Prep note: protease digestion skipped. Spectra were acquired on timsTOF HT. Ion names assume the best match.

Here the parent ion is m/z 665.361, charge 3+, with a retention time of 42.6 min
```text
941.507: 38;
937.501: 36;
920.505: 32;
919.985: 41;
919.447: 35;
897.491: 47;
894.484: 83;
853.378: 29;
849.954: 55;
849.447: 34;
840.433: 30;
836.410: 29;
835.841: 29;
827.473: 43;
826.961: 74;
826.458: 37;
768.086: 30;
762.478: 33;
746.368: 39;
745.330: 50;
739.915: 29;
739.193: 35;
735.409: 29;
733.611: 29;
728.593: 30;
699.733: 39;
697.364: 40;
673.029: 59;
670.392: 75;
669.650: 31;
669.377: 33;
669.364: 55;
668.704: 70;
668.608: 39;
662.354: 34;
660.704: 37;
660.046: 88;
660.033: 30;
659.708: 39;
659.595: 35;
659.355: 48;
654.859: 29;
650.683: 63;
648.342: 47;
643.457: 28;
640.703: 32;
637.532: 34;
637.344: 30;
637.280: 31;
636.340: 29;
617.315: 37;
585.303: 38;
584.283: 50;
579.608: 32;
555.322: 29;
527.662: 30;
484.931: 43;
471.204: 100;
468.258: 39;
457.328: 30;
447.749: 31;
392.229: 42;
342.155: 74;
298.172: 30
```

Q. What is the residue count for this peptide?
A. Peptide length = 16 residues.

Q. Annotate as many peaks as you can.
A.
b3+	298.172
y2+	342.155
b8++	447.749
y7-H2O++	468.258
y3+	471.204
b5+	555.322
y4+	584.283
b10++	585.303
parent-H2O+++	659.355
b6+	669.364
y5+	697.364
b14++	826.961
y13-NH3++	840.433
b8+	894.484
b15++	919.985

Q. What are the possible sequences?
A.
1. (+42.01)-AALTRNPQFQKLLEWH (near certain, 99%)

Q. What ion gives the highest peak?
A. At m/z 471.204: y3+, corresponding to the last 3 residues (EWH), charge 1+.

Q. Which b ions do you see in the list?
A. b3, b5, b6, b8, b10, b14 and b15.